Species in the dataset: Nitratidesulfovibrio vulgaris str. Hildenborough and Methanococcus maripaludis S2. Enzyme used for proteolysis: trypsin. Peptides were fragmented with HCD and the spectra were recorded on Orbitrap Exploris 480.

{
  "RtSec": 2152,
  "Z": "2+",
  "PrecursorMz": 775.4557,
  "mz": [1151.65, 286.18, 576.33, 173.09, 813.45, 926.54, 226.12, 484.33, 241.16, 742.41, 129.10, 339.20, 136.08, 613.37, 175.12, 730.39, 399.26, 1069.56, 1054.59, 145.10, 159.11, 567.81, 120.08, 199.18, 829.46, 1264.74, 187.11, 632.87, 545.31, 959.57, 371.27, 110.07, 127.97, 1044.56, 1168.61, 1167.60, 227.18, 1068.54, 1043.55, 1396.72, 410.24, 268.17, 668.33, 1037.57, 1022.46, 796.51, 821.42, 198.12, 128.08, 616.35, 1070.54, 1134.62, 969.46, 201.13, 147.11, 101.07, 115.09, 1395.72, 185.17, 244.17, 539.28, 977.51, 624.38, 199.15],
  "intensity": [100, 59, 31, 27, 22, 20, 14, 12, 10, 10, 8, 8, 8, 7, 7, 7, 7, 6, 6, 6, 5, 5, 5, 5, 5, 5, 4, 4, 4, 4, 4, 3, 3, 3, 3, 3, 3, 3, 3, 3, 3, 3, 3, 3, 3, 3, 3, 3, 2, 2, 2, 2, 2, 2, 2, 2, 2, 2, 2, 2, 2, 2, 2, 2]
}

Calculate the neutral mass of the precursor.
It comes to 1548.897 Da, via (m/z − 1.00728) × 2.

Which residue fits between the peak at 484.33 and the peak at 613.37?
The step is 129.04; glutamate (E) has residue mass 129.04 and matches it.

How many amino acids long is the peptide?
Its length is 14 residues.

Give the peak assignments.
y1 +R 175.12
y4 +PVL 484.33
y5 +E 613.37
y6 +E 742.41
y7 +A 813.45
y8 +L 926.54
y9 +Q 1054.59
y10 +P 1151.65
y10 2+ 576.33
y11 +L 1264.74
y11 2+ 632.87
b2 +TA 173.09
b3 +L 286.18
b4 +L 399.26
b6 +PQ 624.38
y9-NH3 1037.57
y10-NH3 1134.62
y10-NH3 2+ 567.81
b3-H2O 268.17
a2 145.10
a4 371.27
int. PQ-CO 198.12
int. LL-CO 199.18
int. PQ 226.12
int. LL 227.18
int. LPQ 339.20
int. PQLA 410.24
int. PQLAE 539.28
int. PQLAEE 668.33
imm Q 101.07

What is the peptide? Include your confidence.
  TALLPQLAEEPVLR (confidence 99%)
Further peaks fit a co-eluting peptide: SVLADDRPDVVIDVVNAGALER (3+), giving b2 187.11, y7 730.39, y8 829.46, b9 969.46, y10 1043.55, b10 1068.54, b11 1167.60, b13 1395.72